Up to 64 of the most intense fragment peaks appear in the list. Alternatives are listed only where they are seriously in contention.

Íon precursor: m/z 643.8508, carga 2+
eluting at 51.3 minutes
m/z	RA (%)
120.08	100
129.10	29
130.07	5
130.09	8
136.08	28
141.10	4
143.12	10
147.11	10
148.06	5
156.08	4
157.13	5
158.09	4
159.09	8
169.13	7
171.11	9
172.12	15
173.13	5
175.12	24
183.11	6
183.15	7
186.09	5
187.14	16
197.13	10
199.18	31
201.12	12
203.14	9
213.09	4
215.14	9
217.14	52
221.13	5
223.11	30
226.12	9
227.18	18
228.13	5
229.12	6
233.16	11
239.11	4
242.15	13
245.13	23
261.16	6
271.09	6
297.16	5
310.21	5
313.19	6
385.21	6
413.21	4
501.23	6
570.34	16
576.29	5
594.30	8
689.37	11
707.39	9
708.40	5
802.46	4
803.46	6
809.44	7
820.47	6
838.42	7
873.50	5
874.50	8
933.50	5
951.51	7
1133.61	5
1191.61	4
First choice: MLINQHTLLFG (65%); alternatively something unlisted (35%)
Measured neutral mass: 1285.687 Da
Assigned peaks: 120.08 (immonium F) | 217.14 (a2) | 223.11 (y2) | 245.13 (b2) | 838.42 (b7) | 933.50 (b8-H2O) | 951.51 (b8)

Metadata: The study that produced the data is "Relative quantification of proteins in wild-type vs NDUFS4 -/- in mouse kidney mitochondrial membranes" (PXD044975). Sampled organism(s): Mus musculus. Sample conditions: material: kidney mitochondrial membranes; genotype: wild type; health: healthy; time: age 4-5 weeks. Digestion enzyme: trypsin. Recorded with HCD fragmentation (instrument: Q Exactive HF).